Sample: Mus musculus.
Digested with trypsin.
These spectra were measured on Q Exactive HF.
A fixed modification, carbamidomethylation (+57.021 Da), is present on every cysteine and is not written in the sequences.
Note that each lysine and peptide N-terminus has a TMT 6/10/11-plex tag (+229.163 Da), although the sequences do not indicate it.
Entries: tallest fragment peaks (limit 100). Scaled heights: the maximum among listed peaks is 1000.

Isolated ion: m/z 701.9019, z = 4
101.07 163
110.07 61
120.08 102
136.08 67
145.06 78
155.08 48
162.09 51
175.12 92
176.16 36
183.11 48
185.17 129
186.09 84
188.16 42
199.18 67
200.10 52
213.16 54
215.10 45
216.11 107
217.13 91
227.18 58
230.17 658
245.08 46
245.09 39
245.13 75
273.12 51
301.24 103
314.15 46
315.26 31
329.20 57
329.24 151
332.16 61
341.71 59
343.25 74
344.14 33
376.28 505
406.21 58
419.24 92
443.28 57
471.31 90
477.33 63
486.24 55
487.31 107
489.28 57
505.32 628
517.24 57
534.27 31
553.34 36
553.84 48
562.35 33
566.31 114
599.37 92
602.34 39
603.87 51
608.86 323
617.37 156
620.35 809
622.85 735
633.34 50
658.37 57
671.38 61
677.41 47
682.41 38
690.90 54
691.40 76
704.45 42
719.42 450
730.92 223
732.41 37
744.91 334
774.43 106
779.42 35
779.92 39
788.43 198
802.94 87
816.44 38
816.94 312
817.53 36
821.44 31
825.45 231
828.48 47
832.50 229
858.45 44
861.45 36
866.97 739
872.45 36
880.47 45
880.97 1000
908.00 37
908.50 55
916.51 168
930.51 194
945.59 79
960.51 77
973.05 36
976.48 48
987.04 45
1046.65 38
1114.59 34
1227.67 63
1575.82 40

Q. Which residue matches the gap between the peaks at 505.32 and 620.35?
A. The residue mass of aspartate (D) is 115.03, which matches the gap of 115.03.

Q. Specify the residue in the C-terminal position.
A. K, lysine.

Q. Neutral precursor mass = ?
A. Take the m/z, subtract 1.00728, multiply what remains by 4, and you get 2803.578 Da.

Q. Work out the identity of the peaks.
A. 376.28 = y1 +K, 505.32 = y2 +E, 620.35 = y3 +D, 719.42 = y4 +V, 832.50 = y5 +L, 945.59 = y6 +L, 329.24 = b1 +V, 443.28 = b2 +N, 658.37 = b4 +TN, 821.44 = b5 +Y, 489.28 = b6^2+ +R, 566.31 = b8^2+ +PG, 622.85 = b9^2+ +L, 671.38 = b10^2+ +P, 744.91 = b11^2+ +F, 788.43 = b12^2+ +S, 816.94 = b13^2+ +G, 880.97 = b14^2+ +Q, 930.51 = b15^2+ +V, 987.04 = b16^2+ +L, 487.31 = y2-H2O, 602.34 = y3-H2O, 828.48 = y13-H2O^2+, 960.51 = b6-NH3, 1114.59 = b8-NH3, 1227.67 = b9-NH3, 779.42 = b12-H2O^2+, 779.92 = b12-NH3^2+, 872.45 = b14-NH3^2+, 301.24 = a1, 145.06 = int SG, 155.08 = int PG, 185.17 = int VL-CO, 186.09 = int GQ, 199.18 = int LL-CO, 213.16 = int VL, 215.10 = int VD, 217.13 = int PF-CO, 227.18 = int LL, 245.08 = int DE, 245.13 = int PF, 273.12 = int SGQ, 314.15 = int PFS-H2O, 332.16 = int PFS, 344.14 = int VDE, 517.24 = int PFSGQ, 101.07 = imm(Q), 120.08 = imm(F), 136.08 = imm(Y), 230.17 = tag ion

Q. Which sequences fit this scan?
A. VNTNYRPGLPFSGQVLLVDEK
Probability correct: 0.99
Alternative assignments: none
Probably mixed in: LQQTQAQVDEVVDIMR (3+), giving 175.12 = y1, 419.24 = y3, 471.31 = b2, 534.27 = y4, 599.37 = b3, 633.34 = y5, 732.41 = y6, 861.45 = y7, 976.48 = y8